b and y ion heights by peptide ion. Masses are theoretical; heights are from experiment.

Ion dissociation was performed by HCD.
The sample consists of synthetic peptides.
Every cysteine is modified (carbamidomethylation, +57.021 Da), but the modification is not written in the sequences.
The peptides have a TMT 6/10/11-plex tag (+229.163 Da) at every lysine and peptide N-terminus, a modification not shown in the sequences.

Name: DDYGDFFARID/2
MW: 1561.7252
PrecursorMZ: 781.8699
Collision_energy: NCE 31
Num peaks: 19
247.1288 7 y2+
345.1971 23 b1+
403.2299 4 y3+
460.2241 70 b2+
474.2671 4 y4+
621.3355 5 y5+
623.2874 7 b3+
658.8091 96 b9++
680.3089 5 b4+
715.3511 35 b10++
768.4039 83 y6+
795.3358 100 b5+
883.4308 2 y7+
940.4523 7 y8+
942.4042 28 b6+
1089.4727 10 b7+
1103.5156 28 y9+
1160.5098 6 b8+
1218.5426 10 y10+

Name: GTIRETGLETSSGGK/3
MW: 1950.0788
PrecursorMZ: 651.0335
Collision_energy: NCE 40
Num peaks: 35
287.1917 12 b1+
329.2159 18 b4++
376.2757 52 y1+
388.2393 38 b2+
393.7372 10 b5++
433.2972 55 y2+
444.2610 3 b6++
472.7718 13 b7++
490.3187 82 y3+
501.3234 42 b3+
529.3138 20 b8++
577.3507 73 y4+
593.8351 55 b9++
644.3589 16 b10++
664.3827 100 y5+
687.8749 10 b11++
725.8886 4 y12++
731.3910 8 b12++
759.9017 8 b13++
765.4304 61 y6+
782.4306 6 y13++
786.4671 4 b5+
788.4124 11 b14++
832.9545 5 y14++
894.4730 30 y7+
944.5363 9 b7+
1007.5571 6 y8+
1057.6204 8 b8+
1064.5785 14 y9+
1165.6262 10 y10+
1186.6630 18 b9+
1287.7106 4 b10+
1294.6688 5 y11+
1374.7427 4 b11+
1575.8176 4 b14+

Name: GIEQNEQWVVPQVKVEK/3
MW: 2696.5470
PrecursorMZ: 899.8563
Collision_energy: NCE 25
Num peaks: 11
376.2757 1 y1+
643.4158 12 y7++
692.9500 3 y8++
742.4843 1 y9++
899.5532 100 y11++
1028.5210 3 b7+
1161.6465 1 b16++
1214.6003 1 b8+
1285.8243 7 y7+
1313.6687 2 b9+
1412.7372 3 b10+

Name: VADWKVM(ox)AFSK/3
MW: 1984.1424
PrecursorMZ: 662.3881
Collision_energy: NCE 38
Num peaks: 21
329.2386 35 b1+
376.2757 30 y1+
400.2757 17 b2+
463.3078 25 y2+
515.3027 100 b3+
529.8236 36 b5++
579.3578 26 b6++
610.3762 21 y3+
642.8911 6 y7++
652.8755 4 b7++
681.4133 27 y4+
701.3820 8 b4+
735.9308 12 y8++
761.9282 7 b9++
793.4443 2 y9++
805.4443 6 b10++
828.4487 5 y5+
828.9628 2 y10++
927.5171 3 y6+
1058.6399 2 b5+
1609.8812 5 b10+

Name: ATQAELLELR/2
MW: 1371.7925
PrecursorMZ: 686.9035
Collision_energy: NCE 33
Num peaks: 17
175.1190 39 y1+
288.2030 100 y2+
301.2073 24 b1+
402.2550 11 b2+
417.2456 3 y3+
422.2504 14 y7++
530.3136 14 b3+
601.3507 11 b4+
643.4138 20 y5+
730.3933 39 b5+
772.4564 5 y6+
843.4935 35 y7+
956.5614 16 b7+
971.5520 5 y8+
1072.5997 15 y9+
1085.6040 39 b8+
1198.6881 6 b9+

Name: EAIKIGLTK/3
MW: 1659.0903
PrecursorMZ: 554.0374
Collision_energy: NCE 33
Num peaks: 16
359.2128 54 b1+
376.2757 36 y1+
430.2499 28 b2+
450.7996 80 b4++
477.3234 50 y2+
507.3416 100 b5++
535.8524 50 b6++
543.3340 33 b3+
559.3891 65 y6++
590.4075 21 y3+
592.3943 49 b7++
615.9311 34 y7++
642.9182 32 b8++
647.4290 94 y4+
651.4497 81 y8++
760.5130 34 y5+

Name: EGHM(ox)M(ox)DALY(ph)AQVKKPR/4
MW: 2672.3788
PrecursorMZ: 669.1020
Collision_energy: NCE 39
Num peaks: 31
175.1190 9 y1+
272.1717 29 y2+
277.1502 100 b3++
315.2184 5 y3++
329.5674 2 y4+++
350.6679 41 b4++
359.2128 16 b1+
362.5901 1 y5+++
405.2763 2 y6+++
416.2343 35 b2+
424.1856 5 b5++
428.9554 3 y7+++
481.6991 21 b6++
493.8474 8 y4++
509.9653 3 y8+++
517.2177 7 b7++
543.3816 6 y5++
547.6600 5 y9+++
553.2932 48 b3+
571.3390 15 y10+++
573.7597 1 b8++
607.4109 5 y6++
609.6813 3 y11+++
629.4296 3 y3+
642.9294 17 y7++
700.3286 1 b4+
764.4443 16 y8++
820.9863 11 y9++
856.5049 13 y10++
914.0183 8 y11++
986.6875 1 y4+

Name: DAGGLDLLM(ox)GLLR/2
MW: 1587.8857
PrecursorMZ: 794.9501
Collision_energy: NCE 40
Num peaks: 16
175.1190 41 y1+
288.2030 5 y2+
345.1971 44 b1+
401.2871 3 y3+
416.2343 14 b2+
458.3085 14 y4+
473.2557 8 b3+
530.2772 15 b4+
605.3439 3 y5+
643.3613 12 b5+
758.3882 100 b6+
831.5121 4 y7+
871.4723 39 b7+
984.5563 16 b8+
1188.6132 1 b10+
1244.7031 1 y12+

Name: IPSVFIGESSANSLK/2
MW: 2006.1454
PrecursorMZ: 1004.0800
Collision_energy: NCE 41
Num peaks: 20
343.2543 100 b1+
376.2757 59 y1+
440.3070 5 b2+
489.3598 17 y2+
527.3391 17 b3+
576.3918 19 y3+
626.4075 16 b4+
690.4348 16 y4+
761.4719 8 y5+
773.4759 16 b5+
848.5039 9 y6+
886.5599 3 b6+
935.5359 11 y7+
943.5814 2 b7+
1064.5785 3 y8+
1072.6240 1 b8+
1121.6000 14 y9+
1234.6841 4 y10+
1381.7524 4 y11+
1664.9056 1 y14+

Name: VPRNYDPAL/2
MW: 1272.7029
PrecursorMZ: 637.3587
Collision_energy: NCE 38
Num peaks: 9
300.1918 5 y3+
329.2386 11 b1+
348.7213 3 b4++
430.2530 2 b5++
487.7665 100 b6++
536.2928 3 b7++
571.8114 3 b8++
945.4789 3 y8+
974.5257 2 b6+

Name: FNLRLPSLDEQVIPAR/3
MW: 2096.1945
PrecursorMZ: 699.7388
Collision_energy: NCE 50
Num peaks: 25
172.1080 1 y3++
175.1190 100 y1+
246.1561 5 y2+
342.2136 3 y6++
343.2088 47 y3+
377.2386 39 b1+
380.7370 18 b4++
437.2790 4 b5++
456.2929 14 y4+
491.2816 82 b2+
529.3214 10 b7++
555.3613 7 y5+
585.8635 4 b8++
604.3656 31 b3+
643.3770 56 b9++
683.4199 10 y6+
707.8983 9 b10++
760.4667 6 b4+
771.9275 3 b11++
812.4625 22 y7+
927.4894 6 y8+
1127.6055 10 y10+
1224.6583 10 y11+
1285.7466 12 b9+
1414.7892 3 b10+

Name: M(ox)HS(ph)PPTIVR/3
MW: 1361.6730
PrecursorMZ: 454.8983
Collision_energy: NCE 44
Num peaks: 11
175.1190 60 y1+
257.6359 7 b2++
274.1874 11 y2+
293.1896 8 y5++
341.7159 4 y6++
377.2056 13 b1+
387.2714 17 y3+
488.3191 35 y4+
514.2645 3 b2+
585.3719 100 y5+
682.4246 13 y6+

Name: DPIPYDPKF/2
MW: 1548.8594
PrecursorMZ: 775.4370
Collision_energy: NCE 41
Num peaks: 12
345.1971 53 b1+
442.2499 23 b2+
523.3442 8 y2+
555.3340 23 b3+
620.3969 100 y3+
652.3867 1 b4+
735.4238 5 y4+
815.4501 2 b5+
898.4872 2 y5+
930.4770 15 b6+
995.5400 12 y6+
1205.6768 2 y8+

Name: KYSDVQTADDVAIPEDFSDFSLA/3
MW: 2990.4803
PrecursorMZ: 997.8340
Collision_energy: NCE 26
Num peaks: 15
203.1390 1 y2+
590.3423 2 b6++
640.8661 1 b7++
676.3847 3 b8++
733.8982 5 b9++
791.4117 19 b10++
840.9459 26 b11++
876.4644 100 b12++
933.0065 86 b13++
952.5504 1 b4+
1046.0542 1 b15++
1103.5676 2 b16++
1127.4891 22 y10+
1240.5732 1 y11+
1278.1313 2 b19++